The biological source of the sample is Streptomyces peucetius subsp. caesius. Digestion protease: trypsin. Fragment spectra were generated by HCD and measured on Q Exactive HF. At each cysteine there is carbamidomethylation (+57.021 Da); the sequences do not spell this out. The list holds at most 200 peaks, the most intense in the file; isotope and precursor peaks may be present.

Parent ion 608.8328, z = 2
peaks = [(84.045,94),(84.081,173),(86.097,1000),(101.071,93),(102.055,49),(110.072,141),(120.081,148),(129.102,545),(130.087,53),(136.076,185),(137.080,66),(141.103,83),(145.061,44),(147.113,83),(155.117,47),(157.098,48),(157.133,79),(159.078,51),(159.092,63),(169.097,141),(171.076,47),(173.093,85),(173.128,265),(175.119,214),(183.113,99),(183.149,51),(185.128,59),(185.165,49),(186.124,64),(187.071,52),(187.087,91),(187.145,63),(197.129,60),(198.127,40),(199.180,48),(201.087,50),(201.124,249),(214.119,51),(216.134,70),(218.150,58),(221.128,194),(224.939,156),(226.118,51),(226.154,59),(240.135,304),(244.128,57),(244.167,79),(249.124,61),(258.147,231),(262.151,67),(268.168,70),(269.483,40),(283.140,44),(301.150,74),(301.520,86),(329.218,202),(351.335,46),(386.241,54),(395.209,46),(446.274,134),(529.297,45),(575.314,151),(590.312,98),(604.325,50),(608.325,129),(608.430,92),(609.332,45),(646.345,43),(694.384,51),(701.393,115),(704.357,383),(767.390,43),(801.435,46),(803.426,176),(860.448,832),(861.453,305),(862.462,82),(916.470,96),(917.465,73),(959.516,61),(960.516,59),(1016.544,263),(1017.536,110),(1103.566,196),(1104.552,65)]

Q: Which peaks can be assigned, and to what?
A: 175.119 is y1, 262.151 is y2, 446.274 is y4, 575.314 is y5, 704.357 is y6, 803.426 is y7, 860.448 is y8, 959.516 is y9, 1016.544 is y10, 1103.566 is y11, 201.124 is b2, 258.147 is b3, 183.113 is b2-H2O, 240.135 is b3-H2O, 173.128 is a2, 129.102 is int GV-CO, 145.061 is int SG, 157.098 is int GV, 157.133 is int AI-CO, 173.093 is int EA-CO, 185.128 is int AI, 201.087 is int EA, 214.119 is int GVG, 226.118 is int SGV-H2O, 244.128 is int SGV, 301.150 is int SGVG, 84.045 is immonium E-H2O, 86.097 is immonium L/I, 102.055 is immonium E, 861.453 is y8 iso1, 862.462 is y8 iso2, 960.516 is y9 iso1

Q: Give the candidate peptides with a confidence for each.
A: ISGVGVEEAISR
Estimated confidence: very high
Other possibilities: none found

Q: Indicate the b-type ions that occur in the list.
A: b2 and b3.

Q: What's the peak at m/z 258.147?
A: m/z 258.147 corresponds to b3, i.e. the first 3 residues (ISG), charge 1+.

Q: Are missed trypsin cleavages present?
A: There are none.

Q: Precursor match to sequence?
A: m/z (calc) = 608.8302; error = +4.2 ppm.